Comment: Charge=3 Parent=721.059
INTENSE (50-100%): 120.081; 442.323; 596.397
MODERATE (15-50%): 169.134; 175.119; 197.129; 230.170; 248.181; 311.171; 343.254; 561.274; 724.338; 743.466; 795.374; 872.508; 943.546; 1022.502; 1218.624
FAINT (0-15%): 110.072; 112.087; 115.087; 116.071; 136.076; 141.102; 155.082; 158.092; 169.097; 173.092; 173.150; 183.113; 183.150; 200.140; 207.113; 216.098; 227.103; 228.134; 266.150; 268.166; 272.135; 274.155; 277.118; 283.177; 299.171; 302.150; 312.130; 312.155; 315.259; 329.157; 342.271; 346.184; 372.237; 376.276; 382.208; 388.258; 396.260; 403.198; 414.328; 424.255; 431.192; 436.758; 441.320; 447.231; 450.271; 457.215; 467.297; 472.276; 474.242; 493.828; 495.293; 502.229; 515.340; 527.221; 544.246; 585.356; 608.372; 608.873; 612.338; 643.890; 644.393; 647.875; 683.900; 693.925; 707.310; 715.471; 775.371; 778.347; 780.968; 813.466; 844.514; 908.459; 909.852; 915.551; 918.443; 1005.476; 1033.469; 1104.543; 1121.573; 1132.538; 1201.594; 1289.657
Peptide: [TMT6plex]-LVPGFEAPVNLAYSQGNR, probability 0.99
Modifications: a TMT 6/10/11-plex tag on the N-terminus
Chemical formula: C95[13C]4H154N25[15N]O28
Monoisotopic mass: 2160.1530 Da
Backbone bonds with an ion: 15 of 17
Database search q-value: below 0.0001
Neutral mass: 2160.155 Da
Order not shown by the fragments: P3-G4, G16-N17
Peak labels: 442.323 is b2, 120.081 is immonium F, 596.397 is b4, 795.374 is y7, 943.546 is b7, 343.254 is b1, 872.508 is b6, 169.134 is internal VP-CO, 1022.502 is y9, 743.466 is b5, 311.171 is internal PVN, 724.338 is y6, 230.170 is intact tag, 1218.624 is y11, 175.119 is y1, 561.274 is y5, 197.129 is internal VP, 908.459 is y8, 136.076 is immonium Y, 715.471 is a5, 414.328 is a2, 1121.573 is y10, 431.192 is internal PGFE, 315.259 is a1, 228.134 is internal NL, 200.140 is internal NL-CO, 424.255 is internal PVNL, 844.514 is a6, 169.097 is internal AP, 915.551 is a7, 1005.476 is y9-NH3, 346.184 is y3, 158.092 is y1-NH3, 474.242 is y4, 277.118 is internal FE, 1201.594 is y11-NH3, 299.171 is internal NLA, 302.150 is internal PGF, 155.082 is internal PG, 495.293 is internal PVNLA, 544.246 is y5-NH3, 216.098 is internal SQ, 329.157 is y3-NH3, 502.229 is internal PGFEA, 141.102 is internal AP-CO, 457.215 is y4-NH3, 112.087 is immonium R-NH3, 382.208 is internal APVN, 778.347 is y7-NH3, 707.310 is y6-NH3, 272.135 is y2-NH3, 268.166 is internal APV, 1104.543 is y10-NH3, 1289.657 is y12

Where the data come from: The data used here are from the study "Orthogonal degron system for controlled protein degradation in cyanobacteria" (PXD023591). The sample material stems from Synechococcus elongatus PCC 7942 = FACHB-805. Sample details: strain: PCC 7942; method: TMT labelling, nanoLC-MS/MS Q Exactive HF-X, HCD DDA; mixed conditions: uninduced, 2 h induced, 4 h induced degron system (3 replicates each). Protein digestion was performed with trypsin.